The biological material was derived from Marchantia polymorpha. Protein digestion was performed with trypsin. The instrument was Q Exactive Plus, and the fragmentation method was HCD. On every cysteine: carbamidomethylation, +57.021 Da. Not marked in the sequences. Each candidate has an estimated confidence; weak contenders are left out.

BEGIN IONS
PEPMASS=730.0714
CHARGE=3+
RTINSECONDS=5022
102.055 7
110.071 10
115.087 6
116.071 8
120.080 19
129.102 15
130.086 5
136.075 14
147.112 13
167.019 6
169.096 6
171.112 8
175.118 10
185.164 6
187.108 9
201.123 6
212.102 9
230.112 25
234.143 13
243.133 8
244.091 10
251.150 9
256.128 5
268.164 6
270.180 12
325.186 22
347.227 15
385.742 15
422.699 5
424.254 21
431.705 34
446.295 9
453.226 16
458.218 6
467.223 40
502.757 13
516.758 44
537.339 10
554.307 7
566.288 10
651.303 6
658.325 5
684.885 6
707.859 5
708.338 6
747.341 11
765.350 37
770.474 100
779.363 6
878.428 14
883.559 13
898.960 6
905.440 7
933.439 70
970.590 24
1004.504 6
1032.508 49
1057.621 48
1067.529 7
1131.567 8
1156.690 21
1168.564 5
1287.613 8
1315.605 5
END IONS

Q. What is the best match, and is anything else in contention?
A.
* LHGVDEGGPAVVSSLPNLVISK - 99%

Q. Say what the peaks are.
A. 102.055 is immonium E | 110.071 is immonium H | 129.102 is y1-H2O | 130.086 is y1-NH3 | 147.112 is y1 | 169.096 is internal-PA | 171.112 is internal-AV | 187.108 is internal-VS | 201.123 is internal-SL | 212.102 is internal-PN | 234.143 is y2 | 244.091 is internal-EGG | 251.150 is b2 | 268.164 is internal-PAV | 270.180 is internal-AVV | 325.186 is internal-LPN | 347.227 is y3 | 385.742 is y7^2+ | 422.699 is b9-H2O^2+ | 424.254 is internal-PNLV | 431.705 is b9^2+ | 446.295 is y4 | 458.218 is b10-H2O^2+ | 467.223 is b10^2+ | 516.758 is b11^2+ | 537.339 is internal-PNLVI | 566.288 is b12^2+ | 651.303 is b6 | 747.341 is b8-H2O | 765.350 is b8 | 770.474 is y7 | 883.559 is y8 | 905.440 is a10 | 933.439 is b10 | 970.590 is y9 | 1032.508 is b11 | 1057.621 is y10 | 1131.567 is b12 | 1156.690 is y11